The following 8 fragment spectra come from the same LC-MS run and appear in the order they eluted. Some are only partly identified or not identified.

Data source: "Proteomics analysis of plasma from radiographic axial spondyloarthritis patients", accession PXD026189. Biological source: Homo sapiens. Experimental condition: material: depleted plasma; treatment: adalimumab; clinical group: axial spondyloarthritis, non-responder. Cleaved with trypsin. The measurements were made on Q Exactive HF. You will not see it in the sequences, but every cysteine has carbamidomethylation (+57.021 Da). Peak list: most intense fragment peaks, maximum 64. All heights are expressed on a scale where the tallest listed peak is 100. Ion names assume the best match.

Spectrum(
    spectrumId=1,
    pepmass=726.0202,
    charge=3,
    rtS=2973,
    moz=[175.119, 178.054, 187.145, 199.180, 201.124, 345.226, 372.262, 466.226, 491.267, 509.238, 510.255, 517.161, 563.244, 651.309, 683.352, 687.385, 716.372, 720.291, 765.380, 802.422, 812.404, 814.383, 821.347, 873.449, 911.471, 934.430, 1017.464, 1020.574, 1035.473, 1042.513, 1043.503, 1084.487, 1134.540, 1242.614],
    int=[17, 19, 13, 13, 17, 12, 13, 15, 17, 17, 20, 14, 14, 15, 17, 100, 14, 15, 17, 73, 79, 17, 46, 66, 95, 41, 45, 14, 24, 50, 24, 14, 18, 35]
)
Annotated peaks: 175.119 -> y1, 201.124 -> int TV, 345.226 -> y3, 509.238 -> b9-H2O²⁺, 683.352 -> y6, 720.291 -> b6, 812.404 -> y7, 821.347 -> b7, 911.471 -> y8, 934.430 -> b8, 1017.464 -> b9-H2O, 1035.473 -> b9, 1042.513 -> y9, 1134.540 -> b10, 1242.614 -> y11
Proposed sequence: M(diox)RPSTDTITVMVENSHGLR
ID confidence: 70%
Precursor neutral mass: 2175.039 Da

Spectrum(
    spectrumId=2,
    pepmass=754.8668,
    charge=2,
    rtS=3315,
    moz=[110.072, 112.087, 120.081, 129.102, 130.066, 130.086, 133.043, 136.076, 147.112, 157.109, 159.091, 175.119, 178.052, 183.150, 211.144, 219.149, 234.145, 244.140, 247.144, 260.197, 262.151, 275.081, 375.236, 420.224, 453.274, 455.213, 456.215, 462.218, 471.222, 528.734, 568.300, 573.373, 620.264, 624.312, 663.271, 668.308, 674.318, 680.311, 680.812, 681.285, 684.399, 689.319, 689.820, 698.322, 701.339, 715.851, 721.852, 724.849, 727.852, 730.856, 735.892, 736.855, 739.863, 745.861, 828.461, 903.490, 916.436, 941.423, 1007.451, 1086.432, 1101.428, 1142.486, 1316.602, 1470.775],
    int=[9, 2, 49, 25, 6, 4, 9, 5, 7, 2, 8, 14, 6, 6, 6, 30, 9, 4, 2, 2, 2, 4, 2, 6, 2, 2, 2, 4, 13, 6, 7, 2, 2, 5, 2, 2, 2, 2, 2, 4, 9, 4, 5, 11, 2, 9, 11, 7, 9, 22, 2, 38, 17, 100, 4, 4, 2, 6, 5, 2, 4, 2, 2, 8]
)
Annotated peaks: 112.087 -> Imm-R-NH3, 157.109 -> y1-H2O, 175.119 -> y1, 183.150 -> a2, 211.144 -> b2, 244.140 -> y2-H2O, 262.151 -> y2, 375.236 -> y3, 453.274 -> b4, 455.213 -> int PIED, 462.218 -> y9-H2O²⁺, 471.222 -> y9²⁺, 528.734 -> y10²⁺, 568.300 -> b5, 573.373 -> y5, 689.319 -> y13-H2O²⁺, 689.820 -> y13-NH3²⁺, 698.322 -> y13²⁺, 745.861 -> p-H2O²⁺, 1316.602 -> b13-H2O
Proposed sequence: IPIEDGSGEVVLSR and a calcium ion in place of two protons (+37.947 Da), position not fixed by the fragments
ID confidence: 90%
Precursor neutral mass: 1507.719 Da

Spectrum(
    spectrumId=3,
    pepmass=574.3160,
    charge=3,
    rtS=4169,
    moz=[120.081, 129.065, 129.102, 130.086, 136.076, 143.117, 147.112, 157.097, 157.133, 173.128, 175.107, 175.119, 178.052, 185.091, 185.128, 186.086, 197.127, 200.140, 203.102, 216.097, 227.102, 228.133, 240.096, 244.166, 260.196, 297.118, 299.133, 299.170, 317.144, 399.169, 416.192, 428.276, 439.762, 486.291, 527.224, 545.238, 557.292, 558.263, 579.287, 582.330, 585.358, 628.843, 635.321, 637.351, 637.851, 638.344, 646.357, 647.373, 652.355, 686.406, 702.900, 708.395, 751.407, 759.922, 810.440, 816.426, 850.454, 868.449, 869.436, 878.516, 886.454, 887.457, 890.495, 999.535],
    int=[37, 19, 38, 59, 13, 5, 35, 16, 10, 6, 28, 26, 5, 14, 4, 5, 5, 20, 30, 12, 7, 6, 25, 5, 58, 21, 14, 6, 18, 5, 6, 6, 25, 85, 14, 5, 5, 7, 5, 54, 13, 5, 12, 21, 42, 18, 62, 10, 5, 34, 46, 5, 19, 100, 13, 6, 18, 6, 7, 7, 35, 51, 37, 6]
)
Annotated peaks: 120.081 -> Imm-F, 175.107 -> a2, 175.119 -> y1, 185.091 -> b2-H2O, 186.086 -> int QG, 200.140 -> int NI-CO, 203.102 -> b2, 216.097 -> int TN, 228.133 -> int NI, 299.133 -> b3-H2O, 299.170 -> int IQG, 317.144 -> b3, 439.762 -> y7²⁺, 582.330 -> y10²⁺, 635.321 -> y5-NH3, 637.351 -> y11-H2O²⁺, 637.851 -> y11-NH3²⁺, 646.357 -> y11²⁺, 652.355 -> y5, 702.900 -> y12²⁺, 751.407 -> y13-NH3²⁺, 759.922 -> y13²⁺, 810.440 -> y14²⁺, 878.516 -> y7
Proposed sequence: TTNIQGIN(deam)LLFSSRR
ID confidence: 95%
Modifications: deamidation on N8
Elemental formula: C74H125N23O24
Theoretical neutral mass: 1719.9268 Da
Backbone bonds with an ion: 8 of 14
Precursor neutral mass: 1719.926 Da
Order not fixed by the main ion series: G6-N8, F11-R14

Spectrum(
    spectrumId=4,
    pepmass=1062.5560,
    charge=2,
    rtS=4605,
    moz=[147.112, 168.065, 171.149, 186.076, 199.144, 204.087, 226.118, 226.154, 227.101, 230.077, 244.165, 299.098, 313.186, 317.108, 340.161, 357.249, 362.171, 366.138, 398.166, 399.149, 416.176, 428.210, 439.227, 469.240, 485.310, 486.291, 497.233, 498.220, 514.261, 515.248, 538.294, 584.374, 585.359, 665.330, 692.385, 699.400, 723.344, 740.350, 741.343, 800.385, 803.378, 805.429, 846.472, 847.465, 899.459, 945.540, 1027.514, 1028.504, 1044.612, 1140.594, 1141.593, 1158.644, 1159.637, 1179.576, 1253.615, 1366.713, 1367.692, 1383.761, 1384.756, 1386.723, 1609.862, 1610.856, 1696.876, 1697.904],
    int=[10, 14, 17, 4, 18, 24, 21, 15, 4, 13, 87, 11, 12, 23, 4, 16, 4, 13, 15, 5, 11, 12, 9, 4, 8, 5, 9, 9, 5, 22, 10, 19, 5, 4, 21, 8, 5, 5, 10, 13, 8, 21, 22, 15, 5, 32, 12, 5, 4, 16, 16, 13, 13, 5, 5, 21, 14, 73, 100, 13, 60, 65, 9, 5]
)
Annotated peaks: 147.112 -> y1, 171.149 -> a2, 199.144 -> b2, 226.118 -> int PQ, 226.154 -> y2-H2O, 227.101 -> int PQ(deam), 230.077 -> int NN(deam), 244.165 -> y2, 299.098 -> int NN(deam)S-H2O, 313.186 -> b3, 317.108 -> int NN(deam)S, 340.161 -> int PQN, 357.249 -> y3, 362.171 -> int VFD, 416.176 -> int VNN(deam)S, 428.210 -> b4, 439.227 -> int PQNV, 485.310 -> y4, 497.233 -> b5-H2O, 498.220 -> b5-NH3, 515.248 -> b5, 538.294 -> int PQNVV, 584.374 -> y5, 692.385 -> y12²⁺, 699.400 -> y6, 723.344 -> b7-H2O, 741.343 -> b7, 805.429 -> y14²⁺, 846.472 -> y7, 945.540 -> y8, 1044.612 -> y9, 1158.644 -> y10, 1159.637 -> y10 iso1, 1179.576 -> b11, 1366.713 -> y12-NH3, 1383.761 -> y12, 1384.756 -> y12 iso1, 1609.862 -> y14, 1610.856 -> y14 iso1, 1696.876 -> y15
Proposed sequence: VVNN(deam)SPQ(deam)PQNVVFDVQIPK
ID confidence: 80%
Also possible: VVN(deam)NSPQ(deam)PQNVVFDVQIPK (20%)
Precursor neutral mass: 2123.097 Da

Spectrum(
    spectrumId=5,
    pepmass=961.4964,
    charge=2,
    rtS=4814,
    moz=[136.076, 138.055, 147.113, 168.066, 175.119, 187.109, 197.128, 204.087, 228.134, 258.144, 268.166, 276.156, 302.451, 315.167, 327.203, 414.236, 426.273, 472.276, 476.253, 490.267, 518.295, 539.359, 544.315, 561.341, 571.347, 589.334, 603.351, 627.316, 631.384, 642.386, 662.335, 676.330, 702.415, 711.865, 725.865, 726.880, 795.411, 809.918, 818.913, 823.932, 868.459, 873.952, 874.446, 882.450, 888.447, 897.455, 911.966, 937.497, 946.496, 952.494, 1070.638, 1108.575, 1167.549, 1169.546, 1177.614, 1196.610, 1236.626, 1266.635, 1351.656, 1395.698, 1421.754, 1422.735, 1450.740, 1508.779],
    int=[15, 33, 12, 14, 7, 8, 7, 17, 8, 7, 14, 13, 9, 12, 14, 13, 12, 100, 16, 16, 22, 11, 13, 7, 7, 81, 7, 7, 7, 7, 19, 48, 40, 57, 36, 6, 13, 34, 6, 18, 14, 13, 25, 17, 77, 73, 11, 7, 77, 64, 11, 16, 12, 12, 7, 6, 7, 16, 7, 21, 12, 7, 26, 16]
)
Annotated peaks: 147.113 -> y1, 187.109 -> b2, 258.144 -> y2-H2O, 268.166 -> b3-H2O, 276.156 -> y2, 315.167 -> int SVQ, 414.236 -> b4, 472.276 -> y4, 571.347 -> y5, 642.386 -> y6, 809.918 -> y15-H2O²⁺, 818.913 -> y15²⁺, 868.459 -> y16²⁺, 911.966 -> y17²⁺, 952.494 -> p-H2O²⁺, 1070.638 -> y10, 1167.549 -> b11, 1351.656 -> b13, 1395.698 -> y13, 1422.735 -> a14, 1450.740 -> b14, 1508.779 -> y14
Proposed sequence: VSVQLEASPAFLAVPVEK with a calcium ion in place of two protons (+37.947 Da) (unlocalised)
ID confidence: 90%
Precursor neutral mass: 1920.978 Da

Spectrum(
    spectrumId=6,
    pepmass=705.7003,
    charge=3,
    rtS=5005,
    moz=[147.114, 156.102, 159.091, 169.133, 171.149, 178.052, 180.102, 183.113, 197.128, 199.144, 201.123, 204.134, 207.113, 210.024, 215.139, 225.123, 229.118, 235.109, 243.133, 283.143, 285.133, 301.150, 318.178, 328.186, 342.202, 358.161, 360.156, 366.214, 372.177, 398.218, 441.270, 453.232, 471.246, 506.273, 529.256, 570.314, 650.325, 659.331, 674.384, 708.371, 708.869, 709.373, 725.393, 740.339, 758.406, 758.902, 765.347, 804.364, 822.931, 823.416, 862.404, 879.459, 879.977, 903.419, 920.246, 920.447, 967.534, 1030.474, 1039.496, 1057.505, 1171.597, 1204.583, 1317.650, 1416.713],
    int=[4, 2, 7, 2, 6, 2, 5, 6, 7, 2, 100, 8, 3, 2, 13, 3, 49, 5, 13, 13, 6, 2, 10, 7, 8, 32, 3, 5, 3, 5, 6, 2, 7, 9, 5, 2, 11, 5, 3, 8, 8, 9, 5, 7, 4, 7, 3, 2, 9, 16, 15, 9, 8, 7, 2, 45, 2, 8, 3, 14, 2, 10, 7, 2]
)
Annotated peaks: 147.114 -> y1, 171.149 -> int VV-CO, 199.144 -> int VV, 201.123 -> a2, 204.134 -> y2, 215.139 -> int LE-CO, 225.123 -> int LE-H2O, 229.118 -> b2, 243.133 -> int LE, 285.133 -> int FH, 301.150 -> y3-NH3, 318.178 -> y3, 328.186 -> int EVV, 342.202 -> int IEV, 358.161 -> b3, 372.177 -> int EIE, 398.218 -> int LFH, 441.270 -> int IEVV, 453.232 -> b4-H2O, 471.246 -> b4, 529.256 -> y9²⁺, 659.331 -> y11²⁺, 708.371 -> y6, 708.869 -> y12²⁺, 709.373 -> y12²⁺ iso1, 758.406 -> y13²⁺, 758.902 -> y13²⁺ iso1, 822.931 -> y14²⁺, 879.459 -> y15²⁺, 903.419 -> y8-NH3, 920.447 -> y8, 1057.505 -> y9, 1204.583 -> y10, 1317.650 -> y11, 1416.713 -> y12
Proposed sequence: DLEIEVVLFHPN(deam)YNINGK
ID confidence: 85%
Also possible: DLEIEVVLFHPNYN(deam)INGK (10%)
Modifications: deamidation on N12
Elemental formula: C97H147N23O30
Theoretical neutral mass: 2114.0684 Da
Backbone bonds with an ion: 13 of 17
Precursor neutral mass: 2114.079 Da
Order not fixed by the main ion series: D1-L2, P11-N12, Y13-I15

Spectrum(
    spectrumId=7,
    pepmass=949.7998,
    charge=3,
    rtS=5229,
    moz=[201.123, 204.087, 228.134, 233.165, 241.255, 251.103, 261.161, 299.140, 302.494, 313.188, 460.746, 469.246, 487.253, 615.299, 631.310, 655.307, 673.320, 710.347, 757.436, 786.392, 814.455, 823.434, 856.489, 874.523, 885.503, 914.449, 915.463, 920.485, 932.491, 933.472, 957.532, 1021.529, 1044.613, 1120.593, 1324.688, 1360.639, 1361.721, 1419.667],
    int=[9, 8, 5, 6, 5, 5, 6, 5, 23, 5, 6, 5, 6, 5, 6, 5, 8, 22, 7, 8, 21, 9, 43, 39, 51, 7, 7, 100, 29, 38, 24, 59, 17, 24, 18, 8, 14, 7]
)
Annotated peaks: 201.123 -> int LS, 313.188 -> int QAL, 460.746 -> y8²⁺, 655.307 -> b7-H2O, 673.320 -> b7, 710.347 -> y6, 786.392 -> b8, 823.434 -> y7, 856.489 -> y8-CH4SO, 914.449 -> b9, 920.485 -> y8, 957.532 -> y9-CH4SO, 1021.529 -> y9, 1120.593 -> y10, 1324.688 -> y12, 1360.639 -> b13
Proposed sequence: AN(deam)LSSQALQMSLDYGFVTPLTSM(ox)SIR
ID confidence: 45%
Also possible: ANLSSQ(deam)ALQMSLDYGFVTPLTSM(ox)SIR (40%)
Precursor neutral mass: 2846.378 Da

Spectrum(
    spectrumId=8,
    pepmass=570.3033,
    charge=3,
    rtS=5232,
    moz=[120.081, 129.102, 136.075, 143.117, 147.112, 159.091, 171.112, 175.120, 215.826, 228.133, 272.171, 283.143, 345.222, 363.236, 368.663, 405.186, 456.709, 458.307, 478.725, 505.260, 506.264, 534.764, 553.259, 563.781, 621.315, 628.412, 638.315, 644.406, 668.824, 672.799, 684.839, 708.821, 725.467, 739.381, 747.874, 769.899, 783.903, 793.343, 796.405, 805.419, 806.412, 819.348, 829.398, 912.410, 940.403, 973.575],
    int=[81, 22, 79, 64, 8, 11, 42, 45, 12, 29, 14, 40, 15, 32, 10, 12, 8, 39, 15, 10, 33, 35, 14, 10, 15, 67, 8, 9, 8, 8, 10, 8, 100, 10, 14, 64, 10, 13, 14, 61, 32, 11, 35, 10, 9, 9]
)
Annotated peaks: 120.081 -> Imm-F, 143.117 -> a2, 171.112 -> b2, 175.120 -> y1, 228.133 -> b3, 345.222 -> y3, 363.236 -> y7²⁺, 458.307 -> y4, 563.781 -> y10²⁺, 628.412 -> y6, 684.839 -> y12²⁺, 725.467 -> y7, 769.899 -> y14²⁺, 796.405 -> y15-H2O²⁺, 805.419 -> y15²⁺, 819.348 -> b8-H2O, 973.575 -> y9
Proposed sequence: VAGLLEDTFPGLLGLR + a calcium ion in place of two protons (+37.947 Da) (site open)
ID confidence: 90%
Precursor neutral mass: 1707.888 Da